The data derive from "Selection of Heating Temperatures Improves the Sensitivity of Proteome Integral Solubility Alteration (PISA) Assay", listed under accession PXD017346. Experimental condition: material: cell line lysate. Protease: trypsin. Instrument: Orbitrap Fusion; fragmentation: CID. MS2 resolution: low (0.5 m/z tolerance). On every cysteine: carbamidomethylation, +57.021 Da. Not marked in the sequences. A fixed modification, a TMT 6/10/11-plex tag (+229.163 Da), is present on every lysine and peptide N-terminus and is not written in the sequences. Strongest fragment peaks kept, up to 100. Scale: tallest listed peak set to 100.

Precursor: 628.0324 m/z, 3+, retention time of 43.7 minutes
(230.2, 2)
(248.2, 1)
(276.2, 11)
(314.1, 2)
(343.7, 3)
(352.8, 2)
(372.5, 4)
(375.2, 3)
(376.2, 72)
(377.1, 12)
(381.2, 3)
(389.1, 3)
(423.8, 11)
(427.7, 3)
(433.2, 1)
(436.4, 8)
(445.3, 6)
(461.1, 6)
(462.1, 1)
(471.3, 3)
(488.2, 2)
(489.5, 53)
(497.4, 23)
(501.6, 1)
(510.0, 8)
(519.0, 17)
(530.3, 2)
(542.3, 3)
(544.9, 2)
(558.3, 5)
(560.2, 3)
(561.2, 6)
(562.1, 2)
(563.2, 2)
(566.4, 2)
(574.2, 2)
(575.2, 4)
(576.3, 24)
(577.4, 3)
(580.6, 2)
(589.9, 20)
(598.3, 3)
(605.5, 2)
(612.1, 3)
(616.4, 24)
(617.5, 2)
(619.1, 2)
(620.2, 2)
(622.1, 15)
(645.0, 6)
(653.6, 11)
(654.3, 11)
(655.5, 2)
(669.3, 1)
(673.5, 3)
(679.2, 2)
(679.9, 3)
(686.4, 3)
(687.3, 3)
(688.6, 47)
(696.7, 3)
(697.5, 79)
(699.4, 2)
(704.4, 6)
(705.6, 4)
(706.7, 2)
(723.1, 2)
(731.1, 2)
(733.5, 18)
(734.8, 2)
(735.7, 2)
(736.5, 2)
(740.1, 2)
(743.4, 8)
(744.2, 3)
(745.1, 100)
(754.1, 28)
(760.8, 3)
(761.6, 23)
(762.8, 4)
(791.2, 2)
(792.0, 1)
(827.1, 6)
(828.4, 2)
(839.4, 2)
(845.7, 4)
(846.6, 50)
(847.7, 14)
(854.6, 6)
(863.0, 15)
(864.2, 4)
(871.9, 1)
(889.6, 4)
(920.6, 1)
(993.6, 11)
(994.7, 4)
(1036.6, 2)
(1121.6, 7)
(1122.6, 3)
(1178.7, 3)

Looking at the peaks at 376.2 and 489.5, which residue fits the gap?
Gap 113.3: leucine or isoleucine (L/I), residue mass 113.1.

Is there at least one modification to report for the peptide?
Nope.

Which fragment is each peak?
y1+ +K 376.2
y2+ +L 489.5
y5+ +GQS 761.6
y6+ +Q 889.6
y6++ 445.3
y7+ +F 1036.6
y7++ 519.0
b5+ 733.5
b6+ +I 846.6
b6++ 423.8
b7+ +F 993.6
b7++ 497.4
b8+ +Q 1121.6
b9+ +G 1178.7
b9++ 589.9
b10++ +Q 654.3
b11++ +S 697.5
b12++ +L 754.1
y7-H2O++ 510.0
b11-H2O++ 688.6
b12-H2O++ 745.1
parent-H2O+++ 622.1
y1+ 13C 377.1
y5+ 13C 762.8
b6+ 13C 847.7
b7+ 13C 994.7
b8+ 13C 1122.6

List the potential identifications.
AFDGIIFQGQSLK
Reliability: 0.99

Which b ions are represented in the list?
b5, b6, b7, b8, b9, b10, b11 and b12.

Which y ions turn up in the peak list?
y1, y2, y5, y6 and y7.

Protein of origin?
Splicing factor U2AF 65 kDa subunit (U2AF2, P26368), residues 213 to 225.

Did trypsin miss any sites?
No missed sites.